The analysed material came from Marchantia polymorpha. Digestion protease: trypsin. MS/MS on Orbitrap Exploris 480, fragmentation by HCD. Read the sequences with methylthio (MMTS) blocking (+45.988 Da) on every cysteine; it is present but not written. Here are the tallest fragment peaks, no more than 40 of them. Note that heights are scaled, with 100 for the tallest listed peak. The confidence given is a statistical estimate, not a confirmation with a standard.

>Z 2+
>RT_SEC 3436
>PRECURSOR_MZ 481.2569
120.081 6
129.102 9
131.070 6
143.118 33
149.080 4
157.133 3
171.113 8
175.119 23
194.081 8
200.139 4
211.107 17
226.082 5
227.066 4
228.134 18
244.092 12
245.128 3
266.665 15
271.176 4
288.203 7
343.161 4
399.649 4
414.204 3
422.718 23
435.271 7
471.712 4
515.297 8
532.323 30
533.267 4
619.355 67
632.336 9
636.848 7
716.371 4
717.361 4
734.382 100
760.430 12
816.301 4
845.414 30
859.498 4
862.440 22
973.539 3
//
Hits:
* VQDSPFLR (prob. 0.99)
Formula: C43H68N12O13 | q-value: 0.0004 | Measured neutral mass: 960.499 Da | Residues whose order the peaks leave open: none
Fragment ions: 175.119 (y1) | 288.203 (y2) | 435.271 (y3) | 532.323 (y4) | 266.665 (y4++) | 619.355 (y5) | 734.382 (y6) | 862.440 (y7) | 228.134 (b2) | 343.161 (b3) | 271.176 (y2-NH3) | 515.297 (y4-NH3) | 716.371 (y6-H2O) | 717.361 (y6-NH3) | 845.414 (y7-NH3) | 422.718 (y7-H2O++) | 211.107 (b2-NH3) | 200.139 (a2) | 244.092 (internal QD) | 245.128 (internal PF) | 120.081 (imm. F)
Probable co-eluting peptide: GLGLENVKVETQR [z=3] - 171.113 (b2) | 533.267 (y4) | 632.336 (y5) | 760.430 (y6) | 859.498 (y7) | 973.539 (y8)